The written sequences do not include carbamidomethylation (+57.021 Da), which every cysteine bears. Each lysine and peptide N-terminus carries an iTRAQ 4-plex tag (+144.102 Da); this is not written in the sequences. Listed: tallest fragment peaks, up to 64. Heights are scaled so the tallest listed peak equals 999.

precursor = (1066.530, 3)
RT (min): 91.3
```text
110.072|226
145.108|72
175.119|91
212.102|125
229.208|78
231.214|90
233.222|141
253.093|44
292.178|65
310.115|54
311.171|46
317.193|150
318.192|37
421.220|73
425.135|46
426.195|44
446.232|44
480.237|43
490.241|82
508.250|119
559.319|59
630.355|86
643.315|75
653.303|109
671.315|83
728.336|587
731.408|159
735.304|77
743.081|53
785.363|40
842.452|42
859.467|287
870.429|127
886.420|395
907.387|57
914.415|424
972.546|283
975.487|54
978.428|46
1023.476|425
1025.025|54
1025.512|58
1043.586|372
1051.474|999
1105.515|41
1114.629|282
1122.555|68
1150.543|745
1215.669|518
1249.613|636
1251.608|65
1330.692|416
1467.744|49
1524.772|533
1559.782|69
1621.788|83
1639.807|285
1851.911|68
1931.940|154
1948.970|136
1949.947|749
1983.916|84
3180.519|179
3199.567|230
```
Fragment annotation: 175.119 = y1 +R; 317.193 = y3 +AA; 446.232 = y4 +E; 559.319 = y5 +I; 630.355 = y6 +A; 731.408 = y7 +T; 859.467 = y8 +Q; 972.546 = y9 +I; 1043.586 = y10 +A; 1114.629 = y11 +A; 1215.669 = y12 +T; 1330.692 = y13 +D; 1467.744 = y14 +H; 1524.772 = y15 +G; 1851.911 = y18 +NVN; 1948.970 = y19 +P; 292.178 = b1 +F; 421.220 = b2 +E; 508.250 = b3 +S; 671.315 = b4 +Y; 728.336 = b5 +G; 914.415 = b6 +W; 1051.474 = b7 +H; 1150.543 = b8 +V; 1249.613 = b9 +V; 1559.782 = b12 +PNV; 1621.788 = y16-NH3; 1931.940 = y19-NH3; 490.241 = b3-H2O; 653.303 = b4-H2O; 643.315 = a4; 886.420 = a6; 1023.476 = a7; 212.102 = int. PN; 253.093 = int. HD; 310.115 = int. GHD; 311.171 = int. VPN; 480.237 = int. GWHV; 110.072 = imm. H; 145.108 = intact tag
Hits:
- FESYGWHVVPNVNGHDTAAIQTAIEAAR	confident
Modified residues: only the fixed ones; Elemental formula: C140[13C]3H213N40[15N]O43; Calculated mass: 3196.5812 Da; Share of listed intensity explained: 77%; Bonds covered: 25 of 27; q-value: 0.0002; Neutral mass: 3196.568 Da; Residues the ladder does not order: N11-V12

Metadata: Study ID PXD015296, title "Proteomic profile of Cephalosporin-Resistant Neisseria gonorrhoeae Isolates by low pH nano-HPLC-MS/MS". The sample comes from Neisseria gonorrhoeae. Protein digestion was performed with trypsin. The instrument in this experiment was Q Exactive.